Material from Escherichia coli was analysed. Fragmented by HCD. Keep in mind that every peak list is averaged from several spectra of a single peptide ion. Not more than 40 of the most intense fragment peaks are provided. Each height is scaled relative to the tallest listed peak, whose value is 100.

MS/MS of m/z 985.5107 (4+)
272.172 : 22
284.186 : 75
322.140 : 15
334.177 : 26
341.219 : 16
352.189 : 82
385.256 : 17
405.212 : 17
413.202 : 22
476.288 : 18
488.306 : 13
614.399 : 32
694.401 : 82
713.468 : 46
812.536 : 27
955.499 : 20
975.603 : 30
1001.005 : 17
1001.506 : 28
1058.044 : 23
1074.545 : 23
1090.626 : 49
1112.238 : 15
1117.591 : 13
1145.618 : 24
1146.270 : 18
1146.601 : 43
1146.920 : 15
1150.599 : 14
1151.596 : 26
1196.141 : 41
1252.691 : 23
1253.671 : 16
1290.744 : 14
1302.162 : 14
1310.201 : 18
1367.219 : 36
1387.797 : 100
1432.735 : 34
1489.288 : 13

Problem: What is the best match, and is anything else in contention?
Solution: LAVGYTLDELMNDITGGRTPASFEPSIDYVVTKIPR - 0.99

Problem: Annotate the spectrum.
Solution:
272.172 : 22 y2
284.186 : 75 ?
322.140 : 15 internal GYT
334.177 : 26 ?
341.219 : 16 b4
352.189 : 82 ?
385.256 : 17 y3
405.212 : 17 ?
413.202 : 22 internal PSID
476.288 : 18 ?
488.306 : 13 y8++
614.399 : 32 y5
694.401 : 82 y12++
713.468 : 46 y6
812.536 : 27 y7
955.499 : 20 y26+++
975.603 : 30 y8
1001.005 : 17 ?
1001.506 : 28 ?
1058.044 : 23 ?
1074.545 : 23 y29+++
1090.626 : 49 y9
1112.238 : 15 y30+++
1117.591 : 13 ?
1145.618 : 24 y21++
1146.270 : 18 ?
1146.601 : 43 ?
1146.920 : 15 ?
1150.599 : 14 ?
1151.596 : 26 ?
1196.141 : 41 y22++
1252.691 : 23 y23++
1253.671 : 16 ?
1290.744 : 14 y11
1302.162 : 14 ?
1310.201 : 18 y24++
1367.219 : 36 y25++
1387.797 : 100 y12
1432.735 : 34 y26++
1489.288 : 13 y27++

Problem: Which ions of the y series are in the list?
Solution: y2, y3, y5, y6, y7, y8, y9, y11, y12, y21, y22, y23, y24, y25, y26, y27, y29 and y30.

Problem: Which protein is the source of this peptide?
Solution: Carbamoyl phosphate synthase large chain (carB, P00968), residues 326 to 361.

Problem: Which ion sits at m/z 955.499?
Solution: The signal at m/z 955.499 corresponds to y26+++, namely the last 26 residues (MNDITGGRTPASFEPSIDYVVTKIPR), charge 3+.